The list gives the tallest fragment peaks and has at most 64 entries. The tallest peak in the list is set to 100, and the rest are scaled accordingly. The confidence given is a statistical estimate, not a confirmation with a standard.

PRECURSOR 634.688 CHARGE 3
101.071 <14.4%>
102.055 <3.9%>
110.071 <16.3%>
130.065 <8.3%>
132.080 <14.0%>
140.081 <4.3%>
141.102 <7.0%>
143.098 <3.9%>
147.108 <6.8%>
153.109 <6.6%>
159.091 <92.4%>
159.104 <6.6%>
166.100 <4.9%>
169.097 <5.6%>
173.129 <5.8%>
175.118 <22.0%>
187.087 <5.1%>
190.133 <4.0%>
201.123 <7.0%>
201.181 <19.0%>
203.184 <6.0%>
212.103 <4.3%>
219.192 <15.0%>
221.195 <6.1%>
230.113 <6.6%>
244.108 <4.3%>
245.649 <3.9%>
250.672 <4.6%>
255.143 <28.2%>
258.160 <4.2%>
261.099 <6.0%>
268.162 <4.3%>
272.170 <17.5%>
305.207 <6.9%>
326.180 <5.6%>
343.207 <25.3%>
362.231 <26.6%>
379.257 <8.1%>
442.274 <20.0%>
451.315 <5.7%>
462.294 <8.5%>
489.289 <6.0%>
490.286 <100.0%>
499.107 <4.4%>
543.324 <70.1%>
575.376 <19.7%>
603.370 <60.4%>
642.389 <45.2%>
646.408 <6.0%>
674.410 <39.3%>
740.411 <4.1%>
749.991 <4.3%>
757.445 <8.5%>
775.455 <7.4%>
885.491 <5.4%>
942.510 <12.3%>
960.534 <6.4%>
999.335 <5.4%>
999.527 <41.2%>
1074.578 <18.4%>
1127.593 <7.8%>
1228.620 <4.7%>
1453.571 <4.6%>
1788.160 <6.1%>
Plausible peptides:
  [+304.2054]-GQLATQGGGWVTVAPR | 0.99
Modifications: an iTRAQ 8-plex tag on the N-terminus | Chemical formula: C77[13C]7H136N25[15N]O24 | Explained intensity: 78% | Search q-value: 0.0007 | Source protein: Uncharacterized protein (PCOR1329_LOCUS34936, A0ABN9T368)
Matched peaks:
175.12  y(1)
272.17  y(2)
343.21  y(3)
442.27  y(4)
543.32  y(5)
642.39  y(6)
885.49  y(8)
942.51  y(9)
999.53  y(10)
1127.59  y(11)
362.23  b(1)
490.29  b(2)
603.37  b(3)
674.41  b(4)
775.46  b(5)
960.53  b(7)
1074.58  b(9)
255.14  y(2)-17
326.18  y(3)-17
757.45  b(5)-18
462.29  a(2)
575.38  a(3)
141.10  int(AP-28)
169.10  int(AP)
173.13  int(VT-28)
201.12  int(VT)
212.10  int(TQ-18)
230.11  int(TQ)
244.11  int(GW)
268.16  int(VAP)
101.07  imm(Q)
159.09  imm(W)

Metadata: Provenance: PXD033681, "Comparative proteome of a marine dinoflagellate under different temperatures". Taxon: Prorocentrum donghaiense. Experimental condition: material: cells; medium: K medium in filtered seawater (30 psu); itraq mix: 19, 22, 25 and 28 °C, two biological replicates each. Proteins were proteolysed with trypsin. Measured on Q Exactive (HCD).